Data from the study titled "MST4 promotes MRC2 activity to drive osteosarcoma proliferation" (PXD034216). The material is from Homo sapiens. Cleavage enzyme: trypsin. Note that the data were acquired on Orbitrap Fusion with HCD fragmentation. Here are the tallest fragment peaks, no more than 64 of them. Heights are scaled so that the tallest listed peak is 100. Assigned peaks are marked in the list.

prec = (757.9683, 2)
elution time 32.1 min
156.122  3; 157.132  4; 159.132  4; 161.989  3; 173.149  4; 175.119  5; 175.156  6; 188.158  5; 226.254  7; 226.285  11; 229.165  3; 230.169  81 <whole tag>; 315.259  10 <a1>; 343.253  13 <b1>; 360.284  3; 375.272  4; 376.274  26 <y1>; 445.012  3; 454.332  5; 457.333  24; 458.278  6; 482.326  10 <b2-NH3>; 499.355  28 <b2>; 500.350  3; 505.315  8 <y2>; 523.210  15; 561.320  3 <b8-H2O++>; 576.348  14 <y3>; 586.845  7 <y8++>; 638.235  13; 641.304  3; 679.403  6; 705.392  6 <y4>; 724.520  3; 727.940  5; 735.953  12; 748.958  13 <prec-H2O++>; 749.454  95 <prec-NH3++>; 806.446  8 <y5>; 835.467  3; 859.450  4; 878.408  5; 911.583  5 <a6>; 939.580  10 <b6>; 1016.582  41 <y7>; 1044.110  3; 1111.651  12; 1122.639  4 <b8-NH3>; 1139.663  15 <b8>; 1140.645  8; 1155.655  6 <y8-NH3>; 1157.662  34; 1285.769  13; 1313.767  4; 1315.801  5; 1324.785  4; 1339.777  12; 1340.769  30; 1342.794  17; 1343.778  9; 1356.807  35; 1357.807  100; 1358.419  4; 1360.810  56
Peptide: (+229.16)-IRPLTEAEK(+229.16)
ID confidence: 0.99
Lower-ranked matches: none found
PTMs: a TMT 6/10/11-plex tag on the N-terminus and a TMT 6/10/11-plex tag on K9
Calculated monoisotopic mass: 1513.9234 Da
Error: -0.9 ppm
Share of listed intensity explained: 44%
Bond coverage: 7 of 8
Order not shown by the fragments: P3-L4